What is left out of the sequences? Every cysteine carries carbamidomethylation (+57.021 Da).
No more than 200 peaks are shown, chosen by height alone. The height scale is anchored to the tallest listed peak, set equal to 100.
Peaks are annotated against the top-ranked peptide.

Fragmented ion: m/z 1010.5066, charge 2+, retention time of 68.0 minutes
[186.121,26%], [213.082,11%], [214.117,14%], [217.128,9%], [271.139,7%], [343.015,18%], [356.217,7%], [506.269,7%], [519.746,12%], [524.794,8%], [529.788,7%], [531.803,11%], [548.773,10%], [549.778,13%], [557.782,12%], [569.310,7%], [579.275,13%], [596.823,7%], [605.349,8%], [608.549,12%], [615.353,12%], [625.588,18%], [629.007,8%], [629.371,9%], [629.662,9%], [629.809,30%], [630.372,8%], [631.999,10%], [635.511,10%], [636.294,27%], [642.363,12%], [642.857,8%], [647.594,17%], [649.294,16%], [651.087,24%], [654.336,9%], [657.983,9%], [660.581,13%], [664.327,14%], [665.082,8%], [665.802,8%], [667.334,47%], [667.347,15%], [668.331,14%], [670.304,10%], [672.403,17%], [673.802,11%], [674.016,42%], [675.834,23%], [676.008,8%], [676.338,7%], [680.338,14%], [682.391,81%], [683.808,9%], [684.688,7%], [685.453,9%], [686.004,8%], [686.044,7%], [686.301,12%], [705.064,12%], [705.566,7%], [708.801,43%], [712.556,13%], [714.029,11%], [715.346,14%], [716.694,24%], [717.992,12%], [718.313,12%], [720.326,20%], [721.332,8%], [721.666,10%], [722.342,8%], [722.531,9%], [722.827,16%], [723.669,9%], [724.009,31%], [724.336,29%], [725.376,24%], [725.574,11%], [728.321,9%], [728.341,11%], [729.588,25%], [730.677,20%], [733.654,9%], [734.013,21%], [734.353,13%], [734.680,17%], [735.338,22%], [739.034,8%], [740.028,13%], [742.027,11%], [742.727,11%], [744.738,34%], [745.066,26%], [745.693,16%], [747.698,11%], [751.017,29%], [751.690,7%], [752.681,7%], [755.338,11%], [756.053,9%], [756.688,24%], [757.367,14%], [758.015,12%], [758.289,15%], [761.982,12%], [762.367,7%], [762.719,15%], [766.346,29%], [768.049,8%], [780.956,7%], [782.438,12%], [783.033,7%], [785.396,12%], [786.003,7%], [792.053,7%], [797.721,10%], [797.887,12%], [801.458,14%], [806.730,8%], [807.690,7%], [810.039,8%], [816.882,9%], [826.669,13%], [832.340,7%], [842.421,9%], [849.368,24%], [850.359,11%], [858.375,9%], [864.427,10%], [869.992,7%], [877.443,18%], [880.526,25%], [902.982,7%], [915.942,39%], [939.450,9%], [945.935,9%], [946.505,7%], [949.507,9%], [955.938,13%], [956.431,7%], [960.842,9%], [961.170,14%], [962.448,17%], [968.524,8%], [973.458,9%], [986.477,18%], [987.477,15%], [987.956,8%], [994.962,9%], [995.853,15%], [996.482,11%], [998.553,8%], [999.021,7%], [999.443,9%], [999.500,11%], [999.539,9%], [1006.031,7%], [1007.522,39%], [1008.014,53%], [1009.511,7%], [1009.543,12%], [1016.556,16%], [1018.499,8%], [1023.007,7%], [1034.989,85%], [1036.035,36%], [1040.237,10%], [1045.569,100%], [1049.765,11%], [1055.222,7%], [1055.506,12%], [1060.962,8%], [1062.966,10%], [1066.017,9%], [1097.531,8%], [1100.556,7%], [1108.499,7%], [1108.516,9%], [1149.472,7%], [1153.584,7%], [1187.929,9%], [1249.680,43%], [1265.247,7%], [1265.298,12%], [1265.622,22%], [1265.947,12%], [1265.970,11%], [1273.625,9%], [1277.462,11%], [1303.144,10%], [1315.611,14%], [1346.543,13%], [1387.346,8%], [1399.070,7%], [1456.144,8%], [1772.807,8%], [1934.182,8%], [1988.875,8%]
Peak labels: y(6) 720.326, y(7) +E 849.368, y(8) +I 962.448, b(8) 782.438, y(7)-NH3 832.340, y(6) isotope 721.332
Ranked matches:
1) LVGVDQAVYIIETDNQDK (0.60)

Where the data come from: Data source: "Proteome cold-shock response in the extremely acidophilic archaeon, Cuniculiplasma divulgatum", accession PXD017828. Sampled organism(s): Cuniculiplasma divulgatum. The sample: strain: S5 (JCM 30642T); material: cells; medium: modified DSMZ medium 88. Digestion: trypsin.